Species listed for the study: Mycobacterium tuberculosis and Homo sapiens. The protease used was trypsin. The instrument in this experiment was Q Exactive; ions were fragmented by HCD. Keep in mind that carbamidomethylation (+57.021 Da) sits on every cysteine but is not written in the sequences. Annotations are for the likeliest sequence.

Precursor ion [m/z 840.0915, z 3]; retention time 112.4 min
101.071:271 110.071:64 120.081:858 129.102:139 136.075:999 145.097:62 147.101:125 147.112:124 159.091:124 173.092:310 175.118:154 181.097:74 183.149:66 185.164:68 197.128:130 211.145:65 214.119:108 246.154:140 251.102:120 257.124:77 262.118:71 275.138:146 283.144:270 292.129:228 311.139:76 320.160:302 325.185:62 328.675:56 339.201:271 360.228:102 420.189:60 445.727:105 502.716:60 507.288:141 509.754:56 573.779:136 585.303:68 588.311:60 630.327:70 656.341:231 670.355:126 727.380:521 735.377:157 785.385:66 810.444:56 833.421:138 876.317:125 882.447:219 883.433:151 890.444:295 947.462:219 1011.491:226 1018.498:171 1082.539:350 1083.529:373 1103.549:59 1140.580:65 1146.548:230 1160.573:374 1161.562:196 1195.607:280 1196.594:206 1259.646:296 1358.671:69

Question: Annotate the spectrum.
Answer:
147.112 → y1
360.228 → y3
507.288 → y4
670.355 → y5
833.421 → y6
947.462 → y7
1103.549 → y9
1160.573 → y10
630.327 → y11++
211.145 → b2
339.201 → b3
585.303 → b5
656.341 → b6
727.380 → b7
890.444 → b8
1018.498 → b9
1146.548 → b10
1259.646 → b11
129.102 → y1-H2O
183.149 → a2
214.119 → int VN
257.124 → int QQ
262.118 → int FN
283.144 → int YF-CO
292.129 → int YQ
311.139 → int YF
420.189 → int YQQ
101.071 → imm(Q)
120.081 → imm(F)
136.075 → imm(Y)

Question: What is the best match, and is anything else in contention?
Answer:
* PLQVM(ox)AAYQQIVGGVNYYFNVK - highly likely, 90%

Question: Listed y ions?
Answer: y1, y3, y4, y5, y6, y7, y9, y10 and y11.

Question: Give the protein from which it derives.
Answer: Cystatin-D (CST5, P28325, Homo sapiens), residues 68 to 89.